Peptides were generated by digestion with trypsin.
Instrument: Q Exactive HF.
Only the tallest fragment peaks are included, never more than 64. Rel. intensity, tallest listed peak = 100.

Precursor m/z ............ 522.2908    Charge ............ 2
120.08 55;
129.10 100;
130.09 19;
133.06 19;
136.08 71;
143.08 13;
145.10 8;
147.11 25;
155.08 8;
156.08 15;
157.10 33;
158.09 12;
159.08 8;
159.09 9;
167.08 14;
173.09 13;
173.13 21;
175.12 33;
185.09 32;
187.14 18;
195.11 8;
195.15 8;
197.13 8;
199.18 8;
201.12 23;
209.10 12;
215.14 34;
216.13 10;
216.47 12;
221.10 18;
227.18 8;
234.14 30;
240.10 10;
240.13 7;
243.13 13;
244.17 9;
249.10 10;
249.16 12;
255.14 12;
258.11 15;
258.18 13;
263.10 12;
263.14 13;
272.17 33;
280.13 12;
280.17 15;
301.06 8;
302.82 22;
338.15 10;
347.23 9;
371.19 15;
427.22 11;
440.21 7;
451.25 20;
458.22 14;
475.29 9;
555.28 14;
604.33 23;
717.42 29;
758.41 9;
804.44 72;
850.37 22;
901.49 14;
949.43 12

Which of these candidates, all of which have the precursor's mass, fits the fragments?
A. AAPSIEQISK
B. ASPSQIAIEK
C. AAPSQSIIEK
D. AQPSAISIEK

A - AAPSIEQISK.

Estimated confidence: 0.99
Fragment ions:
y1 +K 147.11
y2 +S 234.14
y3 +I 347.23
y5 +EQ 604.33
y6 +I 717.42
y7 +S 804.44
y8 +P 901.49
y8(2+) 451.25
b2 +AA 143.08
b3 +P 240.13
y1-H2O 129.10
y1-NH3 130.09
y2-H2O 216.13
internal IEQ 371.19
internal PSIE 427.22
internal SIEQ 458.22
internal PSIEQ 555.28